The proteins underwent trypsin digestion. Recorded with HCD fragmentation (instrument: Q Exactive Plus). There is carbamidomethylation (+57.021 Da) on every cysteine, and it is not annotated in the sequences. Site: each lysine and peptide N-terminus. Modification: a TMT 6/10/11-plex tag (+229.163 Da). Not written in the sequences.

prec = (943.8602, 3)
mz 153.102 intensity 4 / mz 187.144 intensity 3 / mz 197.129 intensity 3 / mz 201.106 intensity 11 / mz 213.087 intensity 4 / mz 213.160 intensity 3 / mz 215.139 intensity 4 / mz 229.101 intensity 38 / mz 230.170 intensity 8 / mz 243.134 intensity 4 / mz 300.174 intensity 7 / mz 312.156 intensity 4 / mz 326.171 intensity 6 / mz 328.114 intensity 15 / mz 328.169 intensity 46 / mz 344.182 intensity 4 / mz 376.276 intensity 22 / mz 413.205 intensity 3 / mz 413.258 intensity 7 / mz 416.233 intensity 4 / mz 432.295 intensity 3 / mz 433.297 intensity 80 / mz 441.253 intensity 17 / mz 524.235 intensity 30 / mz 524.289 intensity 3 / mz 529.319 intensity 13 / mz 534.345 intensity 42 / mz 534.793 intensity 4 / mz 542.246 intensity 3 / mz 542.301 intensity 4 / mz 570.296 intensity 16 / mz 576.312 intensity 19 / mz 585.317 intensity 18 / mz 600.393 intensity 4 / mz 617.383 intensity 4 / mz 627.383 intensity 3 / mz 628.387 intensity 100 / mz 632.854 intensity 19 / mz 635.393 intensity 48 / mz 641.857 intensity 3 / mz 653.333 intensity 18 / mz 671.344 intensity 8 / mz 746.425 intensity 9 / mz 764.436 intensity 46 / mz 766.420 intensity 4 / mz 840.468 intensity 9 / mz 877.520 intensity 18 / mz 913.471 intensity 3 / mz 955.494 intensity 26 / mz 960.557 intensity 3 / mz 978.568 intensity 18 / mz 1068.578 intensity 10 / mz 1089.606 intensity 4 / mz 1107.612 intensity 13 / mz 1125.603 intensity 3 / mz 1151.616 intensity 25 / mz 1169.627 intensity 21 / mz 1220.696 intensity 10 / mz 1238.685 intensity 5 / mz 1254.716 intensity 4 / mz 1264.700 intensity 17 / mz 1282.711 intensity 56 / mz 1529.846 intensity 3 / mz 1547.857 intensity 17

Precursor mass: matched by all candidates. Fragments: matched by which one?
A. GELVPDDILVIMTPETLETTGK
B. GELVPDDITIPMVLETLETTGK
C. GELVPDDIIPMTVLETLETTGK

Option B: GELVPDDITIPMVLETLETTGK. Matched b and y fragment ions: 14 for A, 18 for B and 15 for C.

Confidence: 99%
Ion assignments:
* 187.144 = int IT-CO
* 197.129 = int VP
* 201.106 = int PM-CO
* 213.087 = int PD
* 213.160 = int LV
* 215.139 = int IT
* 229.101 = int PM
* 230.170 = tag ion
* 243.134 = int EL
* 312.156 = int VPD
* 326.171 = int LET-H2O
* 328.114 = int PDD
* 328.169 = int PMV
* 344.182 = int LET
* 376.276 = y1
* 416.233 = b2
* 433.297 = y2
* 441.253 = int IPMV
* 529.319 = b3
* 534.345 = y3
* 542.246 = int PDDIT
* 570.296 = int PMVLE
* 600.393 = a4
* 617.383 = y4-H2O
* 628.387 = b4
* 635.393 = y4
* 671.344 = int PMVLET
* 746.425 = y5-H2O
* 764.436 = y5
* 840.468 = b6
* 877.520 = y6
* 955.494 = b7
* 960.557 = y7-H2O
* 978.568 = y7
* 1068.578 = b8
* 1089.606 = y8-H2O
* 1107.612 = y8
* 1151.616 = b9-H2O
* 1169.627 = b9
* 1220.696 = y9
* 1254.716 = a10
* 1264.700 = b10-H2O
* 1282.711 = b10
* 1529.846 = y12-H2O
* 1547.857 = y12